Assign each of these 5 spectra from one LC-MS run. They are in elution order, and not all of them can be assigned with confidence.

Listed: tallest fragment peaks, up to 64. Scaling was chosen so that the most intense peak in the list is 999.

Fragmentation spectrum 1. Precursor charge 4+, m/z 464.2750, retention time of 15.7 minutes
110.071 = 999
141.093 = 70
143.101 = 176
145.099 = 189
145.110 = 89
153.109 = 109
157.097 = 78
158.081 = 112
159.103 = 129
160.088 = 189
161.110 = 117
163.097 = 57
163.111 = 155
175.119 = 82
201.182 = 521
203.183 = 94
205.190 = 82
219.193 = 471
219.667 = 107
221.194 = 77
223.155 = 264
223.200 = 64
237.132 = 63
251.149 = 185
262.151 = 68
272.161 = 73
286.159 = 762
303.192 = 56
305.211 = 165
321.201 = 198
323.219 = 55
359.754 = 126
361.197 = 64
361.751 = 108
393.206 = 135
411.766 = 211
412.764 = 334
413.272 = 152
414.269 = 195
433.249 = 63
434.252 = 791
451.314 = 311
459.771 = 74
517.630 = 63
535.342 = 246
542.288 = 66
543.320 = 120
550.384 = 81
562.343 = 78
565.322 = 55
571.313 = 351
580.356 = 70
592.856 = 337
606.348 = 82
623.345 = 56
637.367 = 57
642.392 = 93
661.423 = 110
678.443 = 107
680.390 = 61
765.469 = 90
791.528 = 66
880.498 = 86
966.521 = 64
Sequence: (+304.21)-EHVDGK(+304.21)EK(+304.21)
Conf.: 99%
Other possibilities: nothing close
Mods: an iTRAQ 8-plex tag on the N-terminus, an iTRAQ 8-plex tag on K6 and an iTRAQ 8-plex tag on K8 | Theoretical neutral mass: 1853.0775 Da | Precursor mass error: -3.6 ppm | Share of listed intensity explained: 43% | Source protein: Septin (C7M84_019190, A0A3R7PEA4)
Peak labels:
110.071 = 999 imm H
141.093 = 70 ?
143.101 = 176 ?
145.099 = 189 ?
145.110 = 89 ?
153.109 = 109 ?
157.097 = 78 ?
158.081 = 112 ?
159.103 = 129 ?
160.088 = 189 ?
161.110 = 117 ?
163.097 = 57 ?
163.111 = 155 ?
175.119 = 82 ?
201.182 = 521 ?
203.183 = 94 ?
205.190 = 82 ?
219.193 = 471 ?
219.667 = 107 ?
221.194 = 77 ?
223.155 = 264 ?
223.200 = 64 ?
237.132 = 63 internal-HV
251.149 = 185 ?
262.151 = 68 ?
272.161 = 73 ?
286.159 = 762 b_2²⁺
303.192 = 56 ?
305.211 = 165 intact tag
321.201 = 198 ?
323.219 = 55 ?
359.754 = 126 ?
361.197 = 64 ?
361.751 = 108 ?
393.206 = 135 b_4²⁺
411.766 = 211 ?
412.764 = 334 ?
413.272 = 152 ?
414.269 = 195 ?
433.249 = 63 ?
434.252 = 791 b_1
451.314 = 311 y_1
459.771 = 74 prec-H2O⁴⁺
517.630 = 63 ?
535.342 = 246 y_4²⁺
542.288 = 66 ?
543.320 = 120 a_2
550.384 = 81 ?
562.343 = 78 y_2-H2O
565.322 = 55 ?
571.313 = 351 b_2
580.356 = 70 y_2
592.856 = 337 y_5²⁺
606.348 = 82 ?
623.345 = 56 ?
637.367 = 57 ?
642.392 = 93 y_6²⁺
661.423 = 110 ?
678.443 = 107 ?
680.390 = 61 ?
765.469 = 90 ?
791.528 = 66 ?
880.498 = 86 ?
966.521 = 64 ?

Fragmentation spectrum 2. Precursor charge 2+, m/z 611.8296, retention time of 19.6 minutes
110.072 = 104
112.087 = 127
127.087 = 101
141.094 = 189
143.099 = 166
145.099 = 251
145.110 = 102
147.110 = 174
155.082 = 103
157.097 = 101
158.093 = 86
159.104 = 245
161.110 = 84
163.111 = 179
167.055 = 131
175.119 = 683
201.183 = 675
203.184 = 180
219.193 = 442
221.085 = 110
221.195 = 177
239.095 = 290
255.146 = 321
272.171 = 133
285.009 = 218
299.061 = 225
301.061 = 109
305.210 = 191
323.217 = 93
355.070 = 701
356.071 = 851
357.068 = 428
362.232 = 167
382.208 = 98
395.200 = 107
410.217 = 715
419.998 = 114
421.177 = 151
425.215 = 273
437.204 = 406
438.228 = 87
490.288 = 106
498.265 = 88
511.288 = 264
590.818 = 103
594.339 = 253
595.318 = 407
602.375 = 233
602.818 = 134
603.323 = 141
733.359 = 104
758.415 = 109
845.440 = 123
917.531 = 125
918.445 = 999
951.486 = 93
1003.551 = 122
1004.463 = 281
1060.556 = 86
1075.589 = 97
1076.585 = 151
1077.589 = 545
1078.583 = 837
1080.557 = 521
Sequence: (+304.21)-GQTC(+57.02)LSPR
Conf.: 90%
Other possibilities: nothing close
Mods: an iTRAQ 8-plex tag on the N-terminus and carbamidomethylation on C4 | Theoretical neutral mass: 1221.6443 Da | Precursor mass error: +0.3 ppm | Share of listed intensity explained: 14%
Peak labels:
110.072 = 104 ?
112.087 = 127 imm R-NH3
127.087 = 101 ?
141.094 = 189 ?
143.099 = 166 ?
145.099 = 251 ?
145.110 = 102 ?
147.110 = 174 ?
155.082 = 103 ?
157.097 = 101 ?
158.093 = 86 y_1-NH3
159.104 = 245 ?
161.110 = 84 ?
163.111 = 179 ?
167.055 = 131 ?
175.119 = 683 y_1
201.183 = 675 ?
203.184 = 180 ?
219.193 = 442 ?
221.085 = 110 ?
221.195 = 177 ?
239.095 = 290 ?
255.146 = 321 y_2-NH3
272.171 = 133 y_2
285.009 = 218 ?
299.061 = 225 ?
301.061 = 109 ?
305.210 = 191 intact tag
323.217 = 93 ?
355.070 = 701 ?
356.071 = 851 ?
357.068 = 428 ?
362.232 = 167 b_1
382.208 = 98 ?
395.200 = 107 ?
410.217 = 715 ?
419.998 = 114 ?
421.177 = 151 ?
425.215 = 273 ?
437.204 = 406 ?
438.228 = 87 ?
490.288 = 106 b_2
498.265 = 88 ?
511.288 = 264 ?
590.818 = 103 ?
594.339 = 253 ?
595.318 = 407 ?
602.375 = 233 ?
602.818 = 134 prec-H2O²⁺
603.323 = 141 prec-NH3²⁺
733.359 = 104 y_6
758.415 = 109 ?
845.440 = 123 ?
917.531 = 125 ?
918.445 = 999 ?
951.486 = 93 b_6
1003.551 = 122 ?
1004.463 = 281 ?
1060.556 = 86 ?
1075.589 = 97 ?
1076.585 = 151 ?
1077.589 = 545 ?
1078.583 = 837 ?
1080.557 = 521 ?

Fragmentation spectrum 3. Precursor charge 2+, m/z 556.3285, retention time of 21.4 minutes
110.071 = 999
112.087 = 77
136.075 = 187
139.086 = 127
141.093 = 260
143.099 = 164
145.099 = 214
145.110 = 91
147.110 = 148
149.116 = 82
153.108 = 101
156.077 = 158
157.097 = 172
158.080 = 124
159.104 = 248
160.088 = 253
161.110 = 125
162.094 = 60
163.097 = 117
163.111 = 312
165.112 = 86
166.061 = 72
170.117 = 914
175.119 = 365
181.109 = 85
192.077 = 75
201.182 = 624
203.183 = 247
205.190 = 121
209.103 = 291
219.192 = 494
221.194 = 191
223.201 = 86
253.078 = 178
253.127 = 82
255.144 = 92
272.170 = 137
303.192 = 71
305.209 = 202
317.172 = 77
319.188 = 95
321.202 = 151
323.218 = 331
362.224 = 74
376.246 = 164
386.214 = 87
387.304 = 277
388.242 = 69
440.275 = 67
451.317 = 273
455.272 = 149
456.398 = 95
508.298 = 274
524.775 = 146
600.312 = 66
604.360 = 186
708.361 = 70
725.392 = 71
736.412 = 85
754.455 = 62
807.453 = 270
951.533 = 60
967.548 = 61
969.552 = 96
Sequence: (+304.21)-AIDVHPR
Conf.: 90%
Other possibilities: nothing close
Mods: an iTRAQ 8-plex tag on the N-terminus | Theoretical neutral mass: 1110.6452 Da | Precursor mass error: -2.5 ppm | Share of listed intensity explained: 20% | Source protein: Putative myosin-X-like (C7M84_004754, A0A423TJN0)
Peak labels:
110.071 = 999 imm H
112.087 = 77 imm R-NH3
136.075 = 187 ?
139.086 = 127 ?
141.093 = 260 ?
143.099 = 164 ?
145.099 = 214 ?
145.110 = 91 ?
147.110 = 148 ?
149.116 = 82 ?
153.108 = 101 ?
156.077 = 158 ?
157.097 = 172 ?
158.080 = 124 ?
159.104 = 248 ?
160.088 = 253 ?
161.110 = 125 ?
162.094 = 60 ?
163.097 = 117 ?
163.111 = 312 ?
165.112 = 86 ?
166.061 = 72 ?
170.117 = 914 ?
175.119 = 365 y_1
181.109 = 85 ?
192.077 = 75 ?
201.182 = 624 ?
203.183 = 247 ?
205.190 = 121 ?
209.103 = 291 ?
219.192 = 494 ?
221.194 = 191 ?
223.201 = 86 ?
253.078 = 178 ?
253.127 = 82 ?
255.144 = 92 y_2-NH3
272.170 = 137 y_2
303.192 = 71 ?
305.209 = 202 ?
317.172 = 77 ?
319.188 = 95 ?
321.202 = 151 ?
323.218 = 331 ?
362.224 = 74 ?
376.246 = 164 b_1
386.214 = 87 ?
387.304 = 277 ?
388.242 = 69 ?
440.275 = 67 ?
451.317 = 273 ?
455.272 = 149 ?
456.398 = 95 ?
508.298 = 274 y_4
524.775 = 146 ?
600.312 = 66 ?
604.360 = 186 b_3
708.361 = 70 ?
725.392 = 71 ?
736.412 = 85 y_6
754.455 = 62 ?
807.453 = 270 ?
951.533 = 60 ?
967.548 = 61 ?
969.552 = 96 ?

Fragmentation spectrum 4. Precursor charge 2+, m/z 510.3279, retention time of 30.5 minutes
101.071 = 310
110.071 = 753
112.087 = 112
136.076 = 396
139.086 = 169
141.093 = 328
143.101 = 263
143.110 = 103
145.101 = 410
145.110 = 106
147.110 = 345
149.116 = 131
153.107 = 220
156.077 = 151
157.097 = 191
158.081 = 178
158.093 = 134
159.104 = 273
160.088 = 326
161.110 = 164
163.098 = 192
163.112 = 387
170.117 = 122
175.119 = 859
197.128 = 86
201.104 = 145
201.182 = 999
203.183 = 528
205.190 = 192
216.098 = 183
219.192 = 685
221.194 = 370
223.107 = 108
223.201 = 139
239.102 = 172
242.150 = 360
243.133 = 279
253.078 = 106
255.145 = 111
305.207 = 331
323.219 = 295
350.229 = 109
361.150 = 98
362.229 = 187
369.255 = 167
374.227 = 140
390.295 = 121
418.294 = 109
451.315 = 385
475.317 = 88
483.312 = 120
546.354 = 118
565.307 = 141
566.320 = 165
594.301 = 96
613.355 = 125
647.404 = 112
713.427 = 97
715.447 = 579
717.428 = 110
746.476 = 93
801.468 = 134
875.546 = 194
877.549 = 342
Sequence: (+304.21)-GLATVVR
Conf.: 90%
Other possibilities: nothing close
Mods: an iTRAQ 8-plex tag on the N-terminus | Theoretical neutral mass: 1018.6442 Da | Precursor mass error: -2.9 ppm | Share of listed intensity explained: 11% | Source protein: Staphylococcal nuclease domain-containing protein 1 (C7M84_008091, A0A423TAD8)
Peak labels:
101.071 = 310 ?
110.071 = 753 ?
112.087 = 112 imm R-NH3
136.076 = 396 ?
139.086 = 169 ?
141.093 = 328 ?
143.101 = 263 ?
143.110 = 103 ?
145.101 = 410 ?
145.110 = 106 ?
147.110 = 345 ?
149.116 = 131 ?
153.107 = 220 ?
156.077 = 151 ?
157.097 = 191 ?
158.081 = 178 ?
158.093 = 134 y_1-NH3
159.104 = 273 ?
160.088 = 326 ?
161.110 = 164 ?
163.098 = 192 ?
163.112 = 387 ?
170.117 = 122 ?
175.119 = 859 y_1
197.128 = 86 ?
201.104 = 145 ?
201.182 = 999 ?
203.183 = 528 ?
205.190 = 192 ?
216.098 = 183 ?
219.192 = 685 ?
221.194 = 370 ?
223.107 = 108 ?
223.201 = 139 ?
239.102 = 172 ?
242.150 = 360 ?
243.133 = 279 ?
253.078 = 106 ?
255.145 = 111 ?
305.207 = 331 ?
323.219 = 295 ?
350.229 = 109 ?
361.150 = 98 ?
362.229 = 187 b_1
369.255 = 167 ?
374.227 = 140 ?
390.295 = 121 ?
418.294 = 109 ?
451.315 = 385 ?
475.317 = 88 b_2
483.312 = 120 ?
546.354 = 118 b_3
565.307 = 141 ?
566.320 = 165 ?
594.301 = 96 ?
613.355 = 125 ?
647.404 = 112 b_4
713.427 = 97 ?
715.447 = 579 ?
717.428 = 110 ?
746.476 = 93 b_5
801.468 = 134 ?
875.546 = 194 ?
877.549 = 342 ?

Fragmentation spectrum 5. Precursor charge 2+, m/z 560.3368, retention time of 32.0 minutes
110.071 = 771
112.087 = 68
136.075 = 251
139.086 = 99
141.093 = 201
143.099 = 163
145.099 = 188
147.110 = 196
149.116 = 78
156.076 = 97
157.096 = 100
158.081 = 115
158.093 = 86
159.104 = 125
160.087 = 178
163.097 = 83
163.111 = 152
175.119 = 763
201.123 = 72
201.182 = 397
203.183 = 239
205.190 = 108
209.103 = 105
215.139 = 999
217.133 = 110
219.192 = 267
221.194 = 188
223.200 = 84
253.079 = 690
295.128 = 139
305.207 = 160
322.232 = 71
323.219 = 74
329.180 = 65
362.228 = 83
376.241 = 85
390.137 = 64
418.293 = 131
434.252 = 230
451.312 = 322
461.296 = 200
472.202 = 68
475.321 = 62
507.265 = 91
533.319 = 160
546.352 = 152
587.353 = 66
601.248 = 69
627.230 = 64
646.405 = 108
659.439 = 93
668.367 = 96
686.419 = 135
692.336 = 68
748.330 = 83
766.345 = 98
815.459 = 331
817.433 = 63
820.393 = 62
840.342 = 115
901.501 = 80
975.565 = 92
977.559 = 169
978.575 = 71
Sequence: (+304.21)-EVILADR
Conf.: 80%
Other possibilities: nothing close
Peak labels:
110.071 = 771 ?
112.087 = 68 imm R-NH3
136.075 = 251 ?
139.086 = 99 ?
141.093 = 201 ?
143.099 = 163 ?
145.099 = 188 ?
147.110 = 196 ?
149.116 = 78 ?
156.076 = 97 ?
157.096 = 100 ?
158.081 = 115 ?
158.093 = 86 y_1-NH3
159.104 = 125 ?
160.087 = 178 ?
163.097 = 83 ?
163.111 = 152 ?
175.119 = 763 y_1
201.123 = 72 ?
201.182 = 397 ?
203.183 = 239 ?
205.190 = 108 ?
209.103 = 105 ?
215.139 = 999 ?
217.133 = 110 ?
219.192 = 267 ?
221.194 = 188 ?
223.200 = 84 ?
253.079 = 690 ?
295.128 = 139 ?
305.207 = 160 ?
322.232 = 71 ?
323.219 = 74 ?
329.180 = 65 ?
362.228 = 83 ?
376.241 = 85 ?
390.137 = 64 ?
418.293 = 131 ?
434.252 = 230 b_1
451.312 = 322 ?
461.296 = 200 ?
472.202 = 68 ?
475.321 = 62 ?
507.265 = 91 ?
533.319 = 160 b_2
546.352 = 152 ?
587.353 = 66 y_5
601.248 = 69 ?
627.230 = 64 ?
646.405 = 108 b_3
659.439 = 93 ?
668.367 = 96 ?
686.419 = 135 y_6
692.336 = 68 ?
748.330 = 83 ?
766.345 = 98 ?
815.459 = 331 ?
817.433 = 63 ?
820.393 = 62 ?
840.342 = 115 ?
901.501 = 80 ?
975.565 = 92 ?
977.559 = 169 ?
978.575 = 71 ?

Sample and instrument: Organism of origin: Penaeus vannamei. Sample conditions: material: hepatopancreas; treatment: white spot syndrome virus infection; time: 12 h post infection. Peptides were produced with trypsin as the protease. These spectra were measured on Q Exactive HF.